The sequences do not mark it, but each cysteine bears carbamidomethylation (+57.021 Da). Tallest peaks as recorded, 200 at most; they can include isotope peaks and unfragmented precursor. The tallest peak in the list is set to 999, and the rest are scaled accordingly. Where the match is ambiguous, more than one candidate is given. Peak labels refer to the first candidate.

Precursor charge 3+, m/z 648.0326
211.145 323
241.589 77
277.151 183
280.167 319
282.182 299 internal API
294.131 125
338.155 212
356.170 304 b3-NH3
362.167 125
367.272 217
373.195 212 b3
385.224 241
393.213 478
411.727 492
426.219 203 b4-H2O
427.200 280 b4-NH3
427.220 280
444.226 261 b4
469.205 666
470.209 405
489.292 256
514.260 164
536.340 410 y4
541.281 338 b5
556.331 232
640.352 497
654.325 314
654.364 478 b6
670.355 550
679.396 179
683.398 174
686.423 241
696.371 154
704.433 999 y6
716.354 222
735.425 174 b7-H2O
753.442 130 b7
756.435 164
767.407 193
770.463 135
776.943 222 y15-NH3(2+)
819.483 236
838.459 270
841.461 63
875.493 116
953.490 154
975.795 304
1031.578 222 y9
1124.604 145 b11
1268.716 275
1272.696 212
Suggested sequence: QIMAPIVSANVNPALLYK (99%)
Chemical formula: C89H148N22O24S; Monoisotopic mass: 1941.0758 Da; Precursor error: +0.1 ppm; Intensity explained: 34%; Cleavages seen: 9 of 17; Species: Caulobacter vibrioides; Precursor neutral mass: 1941.076 Da; Residues whose order the peaks leave open: Q1-M3, S8-A9, N10-V11, P13-A14, L15-K18

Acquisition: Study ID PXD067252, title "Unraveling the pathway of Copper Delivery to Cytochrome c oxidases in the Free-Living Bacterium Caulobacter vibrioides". Sampled organism(s): Caulobacter vibrioides NA1000. Recorded for this sample: strain: NA1000; material: whole cells. The digesting enzyme was trypsin. Instrument = timsTOF Pro.